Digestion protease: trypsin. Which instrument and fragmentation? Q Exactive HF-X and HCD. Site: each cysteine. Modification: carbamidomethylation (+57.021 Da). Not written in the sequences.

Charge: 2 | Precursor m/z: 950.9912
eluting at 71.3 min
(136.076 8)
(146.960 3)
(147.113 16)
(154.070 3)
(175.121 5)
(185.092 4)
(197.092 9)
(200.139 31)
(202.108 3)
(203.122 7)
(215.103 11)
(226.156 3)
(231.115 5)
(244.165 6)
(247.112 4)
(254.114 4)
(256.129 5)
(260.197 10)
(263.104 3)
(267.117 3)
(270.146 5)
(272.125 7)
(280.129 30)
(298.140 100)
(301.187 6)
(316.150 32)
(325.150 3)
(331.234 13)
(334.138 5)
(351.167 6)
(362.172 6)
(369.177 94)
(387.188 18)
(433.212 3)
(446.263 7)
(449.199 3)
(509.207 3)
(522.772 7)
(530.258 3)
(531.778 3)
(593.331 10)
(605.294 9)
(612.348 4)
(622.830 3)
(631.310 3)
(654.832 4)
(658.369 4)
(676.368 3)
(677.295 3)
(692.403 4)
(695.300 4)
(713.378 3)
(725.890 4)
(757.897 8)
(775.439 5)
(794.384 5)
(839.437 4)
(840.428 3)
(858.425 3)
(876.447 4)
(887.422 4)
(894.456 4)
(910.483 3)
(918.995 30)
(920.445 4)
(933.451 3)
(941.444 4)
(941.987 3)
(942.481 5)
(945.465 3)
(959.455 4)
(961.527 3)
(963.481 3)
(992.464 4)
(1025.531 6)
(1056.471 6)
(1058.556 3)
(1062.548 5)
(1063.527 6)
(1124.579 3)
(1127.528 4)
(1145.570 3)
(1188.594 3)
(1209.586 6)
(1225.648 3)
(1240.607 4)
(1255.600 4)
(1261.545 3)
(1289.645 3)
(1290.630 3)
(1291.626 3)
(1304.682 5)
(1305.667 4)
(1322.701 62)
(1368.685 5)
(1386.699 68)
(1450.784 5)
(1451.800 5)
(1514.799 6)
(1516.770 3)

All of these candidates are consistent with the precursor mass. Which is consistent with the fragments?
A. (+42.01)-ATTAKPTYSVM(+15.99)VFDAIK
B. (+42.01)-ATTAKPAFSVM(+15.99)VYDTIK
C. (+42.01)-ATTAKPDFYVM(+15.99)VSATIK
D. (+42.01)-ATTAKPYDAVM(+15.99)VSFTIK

Result: A, (+42.01)-ATTAKPTYSVM(+15.99)VFDAIK.

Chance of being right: 99%
Peak annotations:
* 298.140 = b3-H2O
* 369.177 = b4-H2O
* 1386.699 = y12
* 1322.701 = y12-CH4SO
* 316.150 = b3
* 200.139 = int(AK)
* 918.995 = parent-CH4SO++
* 387.188 = b4
* 147.113 = y1
* 331.234 = y3
* 215.103 = b2
* 260.197 = y2
* 593.331 = y5
* 605.294 = b11++
* 197.092 = b2-H2O
* 757.897 = y13++
* 136.076 = imm Y
* 522.772 = b10-H2O++
* 446.263 = y4
* 1514.799 = y13
* 1025.531 = y9
* 301.187 = int(TAK)
* 1209.586 = b11
* 362.172 = int(PTY)
* 775.439 = y7-CH4SO
* 334.138 = int(FDA)
* 1368.685 = y12-H2O
* 1062.548 = b10
* 942.481 = parent-NH3++
* 692.403 = y6
* 839.437 = y7
* 654.832 = b12++
* 247.112 = int(VM(+15.99))
* 876.447 = b8
* 531.778 = b10++
* 509.207 = int(M(+15.99)VFD)
* 1289.645 = y11
* 1291.626 = b12-NH3
* 941.987 = parent-H2O++
* 1290.630 = b12-H2O
* 1188.594 = y10
* 433.212 = int(SVM(+15.99)V)
* 1225.648 = y11-CH4SO
* 713.378 = b7
* 945.465 = b9-H2O
* 963.481 = b9
* 226.156 = int(KP)
* 263.104 = int(FD)